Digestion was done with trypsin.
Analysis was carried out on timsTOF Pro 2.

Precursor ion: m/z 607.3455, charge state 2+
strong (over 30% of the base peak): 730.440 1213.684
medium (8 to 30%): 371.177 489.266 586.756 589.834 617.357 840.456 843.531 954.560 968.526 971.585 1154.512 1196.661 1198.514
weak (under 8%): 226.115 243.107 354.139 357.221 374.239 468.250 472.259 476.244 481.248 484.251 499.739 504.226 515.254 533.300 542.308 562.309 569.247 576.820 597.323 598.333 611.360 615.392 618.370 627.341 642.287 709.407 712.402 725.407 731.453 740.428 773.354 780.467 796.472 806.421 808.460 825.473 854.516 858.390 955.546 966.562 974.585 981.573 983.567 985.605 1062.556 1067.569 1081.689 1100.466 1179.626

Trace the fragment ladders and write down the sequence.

Precursor m/z = 607.3455, charge = 2+, neutral mass = 1212.676 Da.

The y-ion series, read from the C-terminus, with a start of 19.018 (water plus a proton):
y 374.239: +355.221 = a gap of unknown composition
y 489.266: +115.027 = D
y 617.357: +128.091 = K
y 730.440: +113.083 = L/I
y 843.531: +113.091 = L/I
y 971.585: +128.054 = Q
Delta (MH+ - last y): 242.10 = a gap that could be N + Q

b series, read from the N-terminus, starting from a proton (1.007):
b2 243.107: +242.100 = a gap that could be N + Q
b4 484.251: +241.144 = a gap that could be L/I + Q
b 840.456: +356.205 = a gap of unknown composition
b 968.526: +128.070 = Q
From the final b ion to the full peptide (MH+, water subtracted): 227.15 = a gap that could be A + R, or K + V

Together the steps give <242.100>QLLKDQ<227.15>, with each open stretch written as its mass. Mass does not tell L from I, so L stands for either.

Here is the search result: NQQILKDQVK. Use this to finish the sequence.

242.100: NQ, 242.102 by calculation
227.15: VK, 227.163 by calculation
The peptide's calculated mass is 1212.683 Da.

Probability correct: 99%
Labelled peaks: 243.107 b(2) | 354.139 b(3)-NH3 | 374.239 y(3) | 476.244 b(8)-NH3^2 | 484.251 b(4) | 489.266 y(4) | 598.333 prec-H2O^2 | 617.357 y(5) | 730.440 y(6) | 840.456 b(7) | 843.531 y(7) | 954.560 y(8)-NH3 | 968.526 b(8) | 971.585 y(8) | 1067.569 b(9) | 1213.684 prec